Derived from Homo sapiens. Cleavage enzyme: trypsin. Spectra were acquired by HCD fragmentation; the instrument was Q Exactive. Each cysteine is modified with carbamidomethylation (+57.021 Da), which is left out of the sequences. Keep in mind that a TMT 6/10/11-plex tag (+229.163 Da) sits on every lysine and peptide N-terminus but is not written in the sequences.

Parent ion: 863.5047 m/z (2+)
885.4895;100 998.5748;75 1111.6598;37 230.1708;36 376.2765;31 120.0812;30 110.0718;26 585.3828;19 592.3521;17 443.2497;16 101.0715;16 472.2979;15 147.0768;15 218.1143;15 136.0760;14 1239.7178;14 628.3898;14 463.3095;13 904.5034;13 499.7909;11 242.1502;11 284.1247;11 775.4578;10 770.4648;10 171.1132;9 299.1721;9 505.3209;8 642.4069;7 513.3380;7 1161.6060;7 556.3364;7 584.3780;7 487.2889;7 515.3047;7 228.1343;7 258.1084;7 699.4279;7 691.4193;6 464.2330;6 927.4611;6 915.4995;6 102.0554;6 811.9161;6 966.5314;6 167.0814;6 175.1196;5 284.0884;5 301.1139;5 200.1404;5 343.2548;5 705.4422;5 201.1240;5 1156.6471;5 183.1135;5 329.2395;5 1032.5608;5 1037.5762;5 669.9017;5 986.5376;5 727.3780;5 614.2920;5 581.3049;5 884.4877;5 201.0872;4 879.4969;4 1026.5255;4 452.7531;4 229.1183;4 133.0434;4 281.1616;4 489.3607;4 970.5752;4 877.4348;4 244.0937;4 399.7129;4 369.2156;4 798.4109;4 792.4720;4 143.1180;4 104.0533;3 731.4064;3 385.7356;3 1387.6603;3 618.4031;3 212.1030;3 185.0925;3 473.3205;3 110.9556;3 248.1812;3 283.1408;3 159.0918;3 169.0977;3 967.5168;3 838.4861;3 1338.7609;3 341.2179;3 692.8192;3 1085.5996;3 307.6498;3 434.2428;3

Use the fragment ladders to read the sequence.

The precursor m/z of 863.5047 at charge 2+ translates to a neutral mass of 1724.995 Da.

With water plus a proton (19.018) as the starting point, the y ladder from the C-terminus reads:
y1 147.0768: +128.0590 = Q
y2 218.1143: +71.0375 = A
y ion 487.2889: +269.1746 = a gap that fits L/I + R (order open)
Interval from the last y ion to the full peptide (MH+): 1238.71 = an unread stretch

b ladder from the N-terminus, baseline proton = 1.007:
b1 343.2548: +342.2475 = L/I with the terminal +229.16
b2 472.2979: +129.0431 = E
b3 585.3828: +113.0849 = L/I
b4 642.4069: +57.0241 = G
b5 770.4648: +128.0579 = Q
b6 885.4895: +115.0247 = D
b7 998.5748: +113.0853 = L/I
b8 1111.6598: +113.0850 = L/I
b9 1239.7178: +128.0580 = Q

Partial sequence: LELGQDLLQ(269.1746 Da)AQ. Mass does not tell L from I, so L stands for either.

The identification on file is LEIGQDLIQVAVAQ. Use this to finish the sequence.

Gap 269.1746 -> VAV (269.174)
Total: 1724.988 Da calculated, 1724.995 Da from the precursor.

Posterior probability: 99%
Fragment ions: 885.49 b6, 998.57 b7, 1111.66 b8, 230.17 intact tag, 585.38 b3, 101.07 imm(Q), 472.30 b2, 147.08 y1, 218.11 y2, 1239.72 b9, 242.15 AVA internal, 770.46 b5, 299.17 y3-H2O, 642.41 b4, 487.29 y5, 102.06 imm(E), 301.11 GQD internal, 343.25 b1, 201.09 y2-NH3, 970.58 a7, 341.22 IQV internal